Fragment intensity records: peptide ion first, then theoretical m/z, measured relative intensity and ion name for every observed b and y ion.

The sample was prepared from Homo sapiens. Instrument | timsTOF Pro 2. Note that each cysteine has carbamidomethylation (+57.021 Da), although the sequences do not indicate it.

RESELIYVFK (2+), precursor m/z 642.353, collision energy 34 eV
294.181 685 y2
373.183 999 b3
615.310 842 b5
728.394 470 b6
891.457 783 b7
990.525 509 b8

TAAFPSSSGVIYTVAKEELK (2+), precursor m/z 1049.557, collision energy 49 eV
244.129 153 b3
391.198 999 b4
575.282 611 b6
646.377 319 y5
749.346 153 b8
816.483 638 y7
905.436 389 b10
1080.594 278 y9
1193.678 139 y10
1292.746 139 y11
1349.767 361 y12

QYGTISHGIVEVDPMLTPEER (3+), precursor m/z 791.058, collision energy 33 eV
486.745 630 y8²⁺
528.777 642 b10²⁺
530.257 440 y4
544.258 666 y9²⁺
593.299 619 b11²⁺
593.792 571 y10²⁺
631.305 476 y5
642.833 119 b12²⁺
700.346 428 b13²⁺
744.389 999 y6
972.482 285 y8
1040.523 559 y19²⁺
1056.547 333 b10
1087.509 833 y9
1122.054 547 y20²⁺
1186.577 178 y10
1284.658 131 b12
1315.620 238 y11
1399.685 166 b13

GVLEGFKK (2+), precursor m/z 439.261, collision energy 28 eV
270.181 540 b3
275.208 351 y2
422.276 67 y3
479.298 452 y4
608.340 999 y5
721.424 398 y6
731.409 419 b7

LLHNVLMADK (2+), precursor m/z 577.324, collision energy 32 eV
262.140 165 y2
333.177 999 y3
364.234 172 b3
464.217 496 y4
478.277 185 b4
577.301 291 y5
577.346 172 b5
676.370 364 y6
690.430 397 b6
790.413 562 y7
821.470 377 b7
892.507 437 b8
927.472 232 y8

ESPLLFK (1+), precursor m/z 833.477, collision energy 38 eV
294.181 315 y2
407.265 302 y3
427.219 434 b4
520.349 973 y4
540.303 973 b5
617.402 999 y5
687.371 579 b6
704.434 263 y6